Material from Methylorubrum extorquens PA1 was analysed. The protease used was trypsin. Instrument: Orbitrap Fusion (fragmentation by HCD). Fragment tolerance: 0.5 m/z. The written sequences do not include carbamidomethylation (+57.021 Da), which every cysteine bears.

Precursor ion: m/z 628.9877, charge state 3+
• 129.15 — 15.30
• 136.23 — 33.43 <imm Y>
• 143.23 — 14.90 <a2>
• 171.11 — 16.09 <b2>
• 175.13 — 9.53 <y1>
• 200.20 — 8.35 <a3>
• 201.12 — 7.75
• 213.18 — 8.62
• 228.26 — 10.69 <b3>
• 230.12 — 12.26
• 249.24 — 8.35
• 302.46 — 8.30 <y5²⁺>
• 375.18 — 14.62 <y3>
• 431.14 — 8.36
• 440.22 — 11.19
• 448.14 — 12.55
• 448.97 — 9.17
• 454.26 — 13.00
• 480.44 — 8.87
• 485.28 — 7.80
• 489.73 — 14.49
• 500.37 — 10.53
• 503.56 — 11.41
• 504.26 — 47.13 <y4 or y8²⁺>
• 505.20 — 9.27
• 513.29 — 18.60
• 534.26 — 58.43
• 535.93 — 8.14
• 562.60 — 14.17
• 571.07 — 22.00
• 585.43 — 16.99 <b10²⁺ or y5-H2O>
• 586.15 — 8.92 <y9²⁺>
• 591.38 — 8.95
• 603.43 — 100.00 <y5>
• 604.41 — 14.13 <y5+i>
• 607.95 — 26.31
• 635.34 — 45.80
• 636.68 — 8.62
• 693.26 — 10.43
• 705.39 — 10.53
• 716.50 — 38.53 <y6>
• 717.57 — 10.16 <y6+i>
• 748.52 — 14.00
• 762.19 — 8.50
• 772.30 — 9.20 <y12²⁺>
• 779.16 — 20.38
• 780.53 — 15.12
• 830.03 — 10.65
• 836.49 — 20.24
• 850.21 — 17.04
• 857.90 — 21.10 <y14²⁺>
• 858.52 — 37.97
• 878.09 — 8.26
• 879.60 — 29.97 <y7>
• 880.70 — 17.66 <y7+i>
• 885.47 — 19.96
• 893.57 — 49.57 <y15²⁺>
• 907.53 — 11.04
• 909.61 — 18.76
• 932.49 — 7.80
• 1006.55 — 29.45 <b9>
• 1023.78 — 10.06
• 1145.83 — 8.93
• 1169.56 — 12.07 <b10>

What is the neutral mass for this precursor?
First m/z − 1.00728, then × 3: 1883.941 Da.

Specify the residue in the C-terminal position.
The residue is arginine (R).

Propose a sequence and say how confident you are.
1. VAGDRESYQYLVESIR [secure, 99%]

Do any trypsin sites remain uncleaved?
Cleavage was missed after R5, for a total of 1.